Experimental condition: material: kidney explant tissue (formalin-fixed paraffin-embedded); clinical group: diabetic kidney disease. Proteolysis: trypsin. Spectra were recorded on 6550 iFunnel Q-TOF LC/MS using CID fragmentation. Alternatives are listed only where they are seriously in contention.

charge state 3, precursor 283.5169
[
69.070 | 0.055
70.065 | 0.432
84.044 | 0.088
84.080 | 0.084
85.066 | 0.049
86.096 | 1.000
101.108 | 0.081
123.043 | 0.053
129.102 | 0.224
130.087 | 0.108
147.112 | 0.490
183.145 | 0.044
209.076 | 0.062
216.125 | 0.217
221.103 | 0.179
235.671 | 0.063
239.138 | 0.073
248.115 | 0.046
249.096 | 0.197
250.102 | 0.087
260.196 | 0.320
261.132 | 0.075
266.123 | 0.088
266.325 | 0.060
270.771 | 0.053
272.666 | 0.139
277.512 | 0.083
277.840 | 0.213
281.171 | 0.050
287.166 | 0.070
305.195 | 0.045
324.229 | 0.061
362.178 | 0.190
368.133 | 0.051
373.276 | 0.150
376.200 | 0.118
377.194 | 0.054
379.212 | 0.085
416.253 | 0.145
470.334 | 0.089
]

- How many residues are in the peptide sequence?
  Number of residues: 7.

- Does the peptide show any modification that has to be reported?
  No reportable modification.

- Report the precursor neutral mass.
  847.529 Da, from (m/z − 1.00728) × 3.

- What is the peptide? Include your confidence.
  QHLPLIK
Reliability: confident

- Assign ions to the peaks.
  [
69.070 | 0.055 [none]
70.065 | 0.432 [imm(P)]
84.044 | 0.088 [imm(Q-NH3)]
84.080 | 0.084 [imm(K-NH3)]
85.066 | 0.049 [none]
86.096 | 1.000 [imm(L/I)]
101.108 | 0.081 [imm(K)]
123.043 | 0.053 [none]
129.102 | 0.224 [y1-H2O]
130.087 | 0.108 [y1-NH3]
147.112 | 0.490 [y1]
183.145 | 0.044 [none]
209.076 | 0.062 [none]
216.125 | 0.217 [none]
221.103 | 0.179 [none]
235.671 | 0.063 [y4^2]
239.138 | 0.073 [none]
248.115 | 0.046 [b2-H2O]
249.096 | 0.197 [b2-NH3]
250.102 | 0.087 [none]
260.196 | 0.320 [y2]
261.132 | 0.075 [none]
266.123 | 0.088 [b2]
266.325 | 0.060 [none]
270.771 | 0.053 [none]
272.666 | 0.139 [none]
277.512 | 0.083 [precursor-H2O^3]
277.840 | 0.213 [precursor-NH3^3]
281.171 | 0.050 [none]
287.166 | 0.070 [none]
305.195 | 0.045 [none]
324.229 | 0.061 [internal LPL]
362.178 | 0.190 [b3-NH3]
368.133 | 0.051 [none]
373.276 | 0.150 [y3]
376.200 | 0.118 [none]
377.194 | 0.054 [none]
379.212 | 0.085 [b3]
416.253 | 0.145 [none]
470.334 | 0.089 [y4]
]

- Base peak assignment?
  m/z 86.096 is assigned as imm(L/I), that is, the immonium ion of leucine or isoleucine.

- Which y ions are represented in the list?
  y1, y2, y3 and y4.